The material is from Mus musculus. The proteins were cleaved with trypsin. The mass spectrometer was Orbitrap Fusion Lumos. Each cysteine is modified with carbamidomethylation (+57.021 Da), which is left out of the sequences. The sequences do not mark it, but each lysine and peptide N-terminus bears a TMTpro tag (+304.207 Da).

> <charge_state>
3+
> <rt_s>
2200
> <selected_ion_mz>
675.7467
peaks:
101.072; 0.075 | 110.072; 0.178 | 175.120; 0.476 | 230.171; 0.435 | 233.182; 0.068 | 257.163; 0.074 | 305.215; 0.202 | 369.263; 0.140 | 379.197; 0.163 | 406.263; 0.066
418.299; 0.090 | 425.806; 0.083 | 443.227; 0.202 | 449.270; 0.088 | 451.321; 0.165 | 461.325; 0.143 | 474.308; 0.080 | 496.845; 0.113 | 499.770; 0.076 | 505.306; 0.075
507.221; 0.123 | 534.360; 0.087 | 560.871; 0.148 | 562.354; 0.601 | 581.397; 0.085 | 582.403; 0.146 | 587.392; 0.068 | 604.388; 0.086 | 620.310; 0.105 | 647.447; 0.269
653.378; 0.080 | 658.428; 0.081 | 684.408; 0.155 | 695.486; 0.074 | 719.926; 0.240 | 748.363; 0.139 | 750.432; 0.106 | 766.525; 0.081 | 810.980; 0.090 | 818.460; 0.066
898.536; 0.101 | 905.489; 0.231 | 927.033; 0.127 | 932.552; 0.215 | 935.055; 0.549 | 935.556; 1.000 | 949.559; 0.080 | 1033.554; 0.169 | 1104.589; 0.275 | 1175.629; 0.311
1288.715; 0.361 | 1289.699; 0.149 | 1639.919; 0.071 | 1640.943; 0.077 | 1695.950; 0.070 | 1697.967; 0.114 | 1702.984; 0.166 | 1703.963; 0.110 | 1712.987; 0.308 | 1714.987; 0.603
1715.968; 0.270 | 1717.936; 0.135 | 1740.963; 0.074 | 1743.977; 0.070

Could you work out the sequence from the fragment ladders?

At charge 3+, a precursor m/z of 675.7467 gives a neutral mass of 2024.218 Da.

y series, reading in from the C-terminus, initial value water plus a proton (19.018):
y1 175.120: +156.102 = R
y(n) 474.308: +299.188 = a stretch of undetermined residues
y(n) 587.392: +113.084 = L/I
y(n) 658.428: +71.036 = A
y(n) 818.460: +160.032 = C(+57.02)
y(n) 905.489: +87.029 = S
y(n) 1033.554: +128.065 = Q
y(n) 1104.589: +71.035 = A
y(n) 1175.629: +71.040 = A
y(n) 1288.715: +113.086 = L/I
Gap from the last y ion to MH+: 736.51 = K(+304.21) with the terminal +304.21

That gives KLAAQSCAL[gap 299.188]R; these steps do not settle the rest. Any L could be I.

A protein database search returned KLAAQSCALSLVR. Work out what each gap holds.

299.188 Da is SLV, whose residues add up to 299.185.
Total: 2024.206 Da calculated, 2024.218 Da from the precursor.

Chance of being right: 0.99
Fragment matches: imm. Q (101.072), y1 (175.120), y2-NH3 (257.163), whole tag (305.215), b1++ (369.263), b2++ (425.806), b3++ (461.325), y4 (474.308), b4++ (496.845), b5++ (560.871), y5 (587.392), b6++ (604.388), y6 (658.428), b7++ (684.408), b8++ (719.926), b10-H2O++ (810.980), y7 (818.460), y8 (905.489), y9 (1033.554), y10 (1104.589), y11 (1175.629), y12 (1288.715)